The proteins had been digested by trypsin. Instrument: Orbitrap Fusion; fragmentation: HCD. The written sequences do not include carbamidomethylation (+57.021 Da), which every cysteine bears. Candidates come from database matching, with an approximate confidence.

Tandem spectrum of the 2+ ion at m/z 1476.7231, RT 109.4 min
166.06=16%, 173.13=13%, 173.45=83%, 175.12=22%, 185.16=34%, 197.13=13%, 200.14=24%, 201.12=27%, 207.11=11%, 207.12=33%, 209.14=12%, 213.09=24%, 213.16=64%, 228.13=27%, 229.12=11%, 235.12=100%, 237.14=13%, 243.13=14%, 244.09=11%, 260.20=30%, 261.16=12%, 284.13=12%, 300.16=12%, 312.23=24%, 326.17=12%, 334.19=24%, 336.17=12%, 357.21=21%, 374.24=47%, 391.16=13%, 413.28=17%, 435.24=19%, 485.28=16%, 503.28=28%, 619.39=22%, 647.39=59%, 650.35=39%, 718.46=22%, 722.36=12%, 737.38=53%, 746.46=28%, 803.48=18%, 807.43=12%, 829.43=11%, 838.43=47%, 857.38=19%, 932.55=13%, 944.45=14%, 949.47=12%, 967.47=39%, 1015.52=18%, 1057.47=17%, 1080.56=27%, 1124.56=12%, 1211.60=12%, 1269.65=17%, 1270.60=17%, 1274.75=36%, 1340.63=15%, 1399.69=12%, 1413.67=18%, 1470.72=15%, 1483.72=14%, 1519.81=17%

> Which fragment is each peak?
y2 (260.20), y3 (374.24), y4 (503.28), y5 (650.35), y6 (737.38), y7 (838.43), y8 (967.47), y9 (1080.56), y10 (1211.60), y13 (1483.72), b2 (213.16), b3 (312.23), b4 (413.28), b6 (647.39), b7 (746.46), b8 (803.48), b12 (1269.65), y3-NH3 (357.21), y8-H2O (949.47), a2 (185.16), a6 (619.39), a7 (718.46), int VT-CO (173.13), int NL-CO (200.14), int VT (201.12), int PH-CO (207.12), int HV-CO (209.14), int NL (228.13), int PH (235.12), int HV (237.14), int IE (243.13), int EN (244.09), int PHV (334.19), int TPH (336.17), int FEN (391.16), int VTPH (435.24)

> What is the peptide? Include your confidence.
VLVTPHVGSYTDEAASNMIETSFENLK
Estimated probability: 0.99
Close rivals: none

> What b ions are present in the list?
b2, b3, b4, b6, b7, b8 and b12.

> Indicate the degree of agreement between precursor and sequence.
The calculated m/z comes out at 1476.7184, for an error of +3.2 ppm.